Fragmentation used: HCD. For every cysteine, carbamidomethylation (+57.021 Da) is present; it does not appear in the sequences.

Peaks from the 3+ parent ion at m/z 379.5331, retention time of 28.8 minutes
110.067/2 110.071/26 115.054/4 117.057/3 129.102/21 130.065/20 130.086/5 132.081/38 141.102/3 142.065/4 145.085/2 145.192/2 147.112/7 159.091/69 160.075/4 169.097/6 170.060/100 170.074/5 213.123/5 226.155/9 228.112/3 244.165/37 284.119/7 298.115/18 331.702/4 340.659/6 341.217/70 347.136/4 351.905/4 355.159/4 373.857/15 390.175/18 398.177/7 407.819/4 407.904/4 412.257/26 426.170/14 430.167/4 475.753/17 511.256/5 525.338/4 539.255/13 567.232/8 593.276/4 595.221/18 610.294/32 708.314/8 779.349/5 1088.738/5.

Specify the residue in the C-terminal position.
Lysine, i.e. K.

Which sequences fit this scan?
{"WSSNHLAPPK": "99%"}

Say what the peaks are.
110.071 -> imm(H); 129.102 -> y1-H2O; 130.086 -> y1-NH3; 141.102 -> int. AP-CO; 147.112 -> y1; 159.091 -> imm(W); 169.097 -> int. AP; 226.155 -> y2-H2O; 244.165 -> y2; 298.115 -> b5-NH3++; 331.702 -> y6++; 341.217 -> y3; 373.857 -> precursor-NH3+++; 390.175 -> b7-NH3++; 412.257 -> y4; 426.170 -> int. SSNH; 475.753 -> y9++; 525.338 -> y5; 595.221 -> b5-NH3; 708.314 -> b6-NH3; 779.349 -> b7-NH3

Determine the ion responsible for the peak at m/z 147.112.
The signal at m/z 147.112 corresponds to y1, namely the last residue (K), charge 1+.

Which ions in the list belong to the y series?
y1, y2, y3, y4, y5, y6 and y9.

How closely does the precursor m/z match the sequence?
Expected m/z 379.5331; deviation 0.0 ppm.